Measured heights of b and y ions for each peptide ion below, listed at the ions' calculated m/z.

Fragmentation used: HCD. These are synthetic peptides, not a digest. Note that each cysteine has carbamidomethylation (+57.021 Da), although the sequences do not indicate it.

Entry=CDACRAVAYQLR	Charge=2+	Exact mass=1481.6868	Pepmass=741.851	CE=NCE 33
m/z	INTENSITY	ion
175.119	26	y1
276.065	11	b2
288.203	4	y2
347.102	9	b3
416.262	3	y3
417.173	2	b7^2+
452.692	3	b8^2+
488.788	2	y8^2+
507.133	2	b4
534.224	2	b9^2+
568.803	2	y9^2+
579.325	6	y4
598.253	2	b10^2+
604.322	100	y10^2+
650.362	15	y5
661.835	1	y11^2+
663.234	6	b5
734.271	3	b6
749.430	10	y6
820.468	16	y7
833.339	6	b7
904.376	10	b8
1067.440	9	b9
1195.498	9	b10
1308.582	6	b11

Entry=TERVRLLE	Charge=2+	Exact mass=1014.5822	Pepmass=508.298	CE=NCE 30
m/z	INTENSITY	ion
148.060	100	y1
231.098	16	b2
321.688	32	b5^2+
378.230	16	b6^2+
387.199	6	b3
393.253	66	y6^2+
434.772	75	b7^2+
457.775	13	y7^2+
629.398	22	y5

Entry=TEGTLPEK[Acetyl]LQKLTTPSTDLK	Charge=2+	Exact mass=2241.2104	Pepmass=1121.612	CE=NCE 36
m/z	INTENSITY	ion
147.113	25	y1
231.098	65	b2
260.197	43	y2
288.119	37	b3
375.224	16	y3
389.167	33	b4
476.271	13	y4
563.304	5	y5
660.356	100	y6
761.404	24	y7
862.452	26	y8
870.991	14	y15^2+
975.536	24	y9
1103.631	19	y10
1231.689	6	y11
1344.773	5	y12
1740.974	5	y15

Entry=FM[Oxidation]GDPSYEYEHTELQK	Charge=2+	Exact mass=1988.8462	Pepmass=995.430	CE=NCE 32
m/z	INTENSITY	ion
147.113	21	y1
275.171	16	y2
295.111	72	b2
352.133	22	b3
388.255	21	y3
467.159	83	b4
517.298	12	y4
618.346	19	y5
755.405	40	y6
762.354	68	y12^2+
814.308	10	b7
848.378	9	y14^2+
884.447	29	y7
1047.510	40	y8
1176.553	36	y9
1339.616	22	y10
1426.649	14	y11
1523.701	100	y12
1695.750	17	y14

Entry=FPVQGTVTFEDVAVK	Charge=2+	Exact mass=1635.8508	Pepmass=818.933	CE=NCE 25
m/z	INTENSITY	ion
147.113	22	y1
245.128	48	b2
246.181	21	y2
317.218	19	y3
344.197	35	b3
416.287	27	y4
472.255	41	b4
529.277	8	b5
531.314	7	y5
630.325	10	b6
647.338	17	y12^2+
660.356	8	y6
696.872	15	y13^2+
729.393	16	b7
745.398	100	y14^2+
807.425	14	y7
830.441	8	b8
908.472	47	y8
977.509	5	b9
1007.541	22	y9
1106.552	6	b10
1108.589	20	y10
1165.610	97	y11
1221.579	41	b11
1293.668	65	y12
1320.647	9	b12
1391.684	15	b13
1392.737	44	y13
1489.790	1	y14
1490.753	8	b14

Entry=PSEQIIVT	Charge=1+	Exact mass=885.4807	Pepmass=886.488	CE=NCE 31
m/z	INTENSITY	ion
185.092	8	b2
219.134	1	y2
314.135	19	b3
442.193	100	b4
555.277	87	b5
668.361	31	b6
767.430	9	b7

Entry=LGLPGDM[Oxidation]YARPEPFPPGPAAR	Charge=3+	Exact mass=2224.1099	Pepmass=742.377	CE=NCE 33
m/z	INTENSITY	ion
171.113	23	b2
175.119	40	y1
284.664	18	y6^2+
333.190	100	y7^2+
414.246	7	y4
471.267	12	y5
568.320	80	y6
646.349	7	y12^2+
665.373	88	y7
681.867	17	y13^2+
763.399	28	y14^2+
812.441	7	y8
836.917	20	y15^2+
894.430	17	y16^2+
909.494	35	y9
922.941	55	y17^2+
971.467	98	y18^2+
1056.520	7	y20^2+
1135.589	25	y11
1187.588	3	b11

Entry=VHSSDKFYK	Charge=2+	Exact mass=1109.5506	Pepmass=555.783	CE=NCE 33
m/z	INTENSITY	ion
147.113	17	y1
237.135	87	b2
310.176	19	y2
324.167	9	b3
457.245	12	y3
482.730	2	b8^2+
506.248	96	y8^2+
526.226	6	b5
585.340	15	y4
654.321	2	b6
787.398	14	y6
801.389	5	b7
874.430	100	y7
964.452	6	b8
1011.489	4	y8

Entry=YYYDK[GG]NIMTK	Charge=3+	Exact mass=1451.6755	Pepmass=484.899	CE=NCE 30
m/z	INTENSITY	ion
147.113	57	y1
246.646	3	y4^2+
248.160	85	y2
327.134	62	b2
379.201	100	y3
424.737	14	y6^2+
482.250	11	y7^2+
492.285	37	y4
563.782	54	y8^2+
605.224	6	b4
606.328	47	y5
645.313	23	y9^2+
847.362	8	b5
848.466	19	y6
961.405	6	b6
963.493	43	y7
1126.556	6	y8

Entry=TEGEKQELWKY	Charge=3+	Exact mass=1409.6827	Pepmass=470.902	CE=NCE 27
m/z	INTENSITY	ion
182.081	24	y1
231.098	26	b2
288.119	1	b3
310.176	21	y2
337.161	1	b6^2+
401.682	2	b7^2+
417.162	1	b4
496.255	18	y3
497.771	9	y7^2+
545.257	2	b5
562.293	3	y8^2+
590.803	100	y9^2+
609.340	9	y4
615.312	2	b10^2+
655.325	25	y10^2+
673.315	2	b6
738.382	6	y5
802.358	4	b7
866.441	5	y6
915.442	2	b8
994.536	2	y7